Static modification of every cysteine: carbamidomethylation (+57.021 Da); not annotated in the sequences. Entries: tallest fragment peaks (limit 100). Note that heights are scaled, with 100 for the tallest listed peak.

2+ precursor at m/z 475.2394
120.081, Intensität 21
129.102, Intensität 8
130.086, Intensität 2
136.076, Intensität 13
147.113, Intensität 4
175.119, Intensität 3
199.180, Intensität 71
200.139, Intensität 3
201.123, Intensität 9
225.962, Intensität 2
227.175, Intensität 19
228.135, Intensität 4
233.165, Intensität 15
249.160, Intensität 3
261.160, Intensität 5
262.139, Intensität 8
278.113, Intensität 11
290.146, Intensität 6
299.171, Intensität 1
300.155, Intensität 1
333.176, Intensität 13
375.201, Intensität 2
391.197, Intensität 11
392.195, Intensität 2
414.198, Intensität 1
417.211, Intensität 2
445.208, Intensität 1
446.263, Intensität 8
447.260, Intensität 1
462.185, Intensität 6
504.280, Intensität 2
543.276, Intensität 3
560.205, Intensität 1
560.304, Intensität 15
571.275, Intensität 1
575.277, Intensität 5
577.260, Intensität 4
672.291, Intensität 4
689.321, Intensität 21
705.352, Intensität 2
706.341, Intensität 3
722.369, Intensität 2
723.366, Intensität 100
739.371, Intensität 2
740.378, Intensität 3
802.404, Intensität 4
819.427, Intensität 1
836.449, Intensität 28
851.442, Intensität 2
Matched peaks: {"imm. F": 120.081, "y1": 175.119, "a2": 233.165, "b2": 261.160, "y2": 290.146, "b3": 375.201, "y5": 575.277, "y6-NH3": 672.291, "y6": 689.321, "y7": 802.404}
Top candidate: FLNLGDDR
Match probability: 98%
Next best: n/a
Molecular formula: C41H64N12O14; Precursor error: -2.4 ppm; Source protein: Guanine deaminase (GDA, A0A2U9BTJ2); Location: 426-433; Protein's organism: Scophthalmus maximus; Residues the ladder does not order: L4-D6
Apparently also in the isolation window: LLYNLADK/2 at m/z 475.27, with y1 147.113, b2 227.175, y2 262.139, y3 333.176, y4 446.263, b4 504.280, y5 560.304, y6 723.366, y7 836.449

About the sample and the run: This sample is of Scophthalmus maximus origin. The sample: material: liver lipid droplets; time: 48 hours post-injection; treatment: PBS injection (control). Enzymatic digestion was performed using trypsin. The peptide ions were fragmented by HCD; the mass spectrometer was Q Exactive HF.